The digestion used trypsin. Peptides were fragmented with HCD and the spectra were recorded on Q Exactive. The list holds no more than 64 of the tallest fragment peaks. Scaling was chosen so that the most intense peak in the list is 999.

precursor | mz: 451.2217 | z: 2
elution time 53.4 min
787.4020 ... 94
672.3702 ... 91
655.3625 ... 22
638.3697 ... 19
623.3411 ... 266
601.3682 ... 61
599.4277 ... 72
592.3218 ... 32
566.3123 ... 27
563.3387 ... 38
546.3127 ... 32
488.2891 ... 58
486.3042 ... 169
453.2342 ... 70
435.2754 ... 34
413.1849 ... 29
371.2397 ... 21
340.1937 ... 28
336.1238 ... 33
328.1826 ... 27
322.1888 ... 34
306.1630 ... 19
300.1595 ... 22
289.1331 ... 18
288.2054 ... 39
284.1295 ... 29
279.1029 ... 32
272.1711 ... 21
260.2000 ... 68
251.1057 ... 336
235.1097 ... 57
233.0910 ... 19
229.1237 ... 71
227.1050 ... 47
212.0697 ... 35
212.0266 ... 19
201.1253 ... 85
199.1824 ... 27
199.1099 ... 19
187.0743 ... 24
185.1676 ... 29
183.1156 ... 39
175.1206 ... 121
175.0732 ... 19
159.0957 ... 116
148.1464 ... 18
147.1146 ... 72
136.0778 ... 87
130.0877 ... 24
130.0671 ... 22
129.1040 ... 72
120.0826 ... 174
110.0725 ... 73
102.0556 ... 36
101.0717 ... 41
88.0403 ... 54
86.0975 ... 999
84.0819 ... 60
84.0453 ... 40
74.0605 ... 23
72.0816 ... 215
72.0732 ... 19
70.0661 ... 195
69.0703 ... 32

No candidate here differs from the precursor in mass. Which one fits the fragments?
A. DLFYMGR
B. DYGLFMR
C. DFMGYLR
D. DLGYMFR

Select B (DYGLFMR). Matched ions (b and y): 1 for A, 7 for B, 2 for C and 3 for D.

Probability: 0.95
Interpreted peaks: imm L/I 86.10; a1 88.04; imm F 120.08; imm Y 136.08; y1 175.12; a2 251.11; b2 279.10; y2-NH3 289.13; y2 306.16; b3 336.12; y3 453.23; y4 566.31; y5 623.34